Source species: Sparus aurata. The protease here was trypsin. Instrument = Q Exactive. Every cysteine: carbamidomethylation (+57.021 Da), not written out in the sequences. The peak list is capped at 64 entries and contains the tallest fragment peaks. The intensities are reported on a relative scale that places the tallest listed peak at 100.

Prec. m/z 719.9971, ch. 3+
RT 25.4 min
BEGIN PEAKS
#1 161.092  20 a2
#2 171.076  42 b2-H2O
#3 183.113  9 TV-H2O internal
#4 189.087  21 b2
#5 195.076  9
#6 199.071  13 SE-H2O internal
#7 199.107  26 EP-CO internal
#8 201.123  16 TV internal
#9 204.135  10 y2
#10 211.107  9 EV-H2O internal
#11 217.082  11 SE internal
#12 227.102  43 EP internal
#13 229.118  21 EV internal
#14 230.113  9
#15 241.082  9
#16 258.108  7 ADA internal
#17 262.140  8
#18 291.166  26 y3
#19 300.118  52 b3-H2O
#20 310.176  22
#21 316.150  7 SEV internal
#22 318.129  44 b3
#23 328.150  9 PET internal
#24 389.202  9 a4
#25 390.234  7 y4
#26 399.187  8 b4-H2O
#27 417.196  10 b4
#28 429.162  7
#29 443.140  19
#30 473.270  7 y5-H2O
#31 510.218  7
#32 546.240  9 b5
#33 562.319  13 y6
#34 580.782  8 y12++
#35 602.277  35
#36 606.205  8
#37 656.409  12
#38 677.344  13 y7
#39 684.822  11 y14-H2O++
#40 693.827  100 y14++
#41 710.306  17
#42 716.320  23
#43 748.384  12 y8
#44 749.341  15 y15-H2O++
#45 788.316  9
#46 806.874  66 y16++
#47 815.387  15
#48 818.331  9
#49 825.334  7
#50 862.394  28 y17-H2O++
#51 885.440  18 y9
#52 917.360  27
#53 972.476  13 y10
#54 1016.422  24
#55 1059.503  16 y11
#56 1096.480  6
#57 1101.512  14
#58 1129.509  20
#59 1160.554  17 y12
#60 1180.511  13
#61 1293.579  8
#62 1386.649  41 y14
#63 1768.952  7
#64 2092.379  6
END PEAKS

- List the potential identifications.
  TSEVEPEPETSSHADATVSGK, probability 99%

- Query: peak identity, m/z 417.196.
  mz=417.196; ion=b4; description=the first 4 residues (TSEV), charge 1+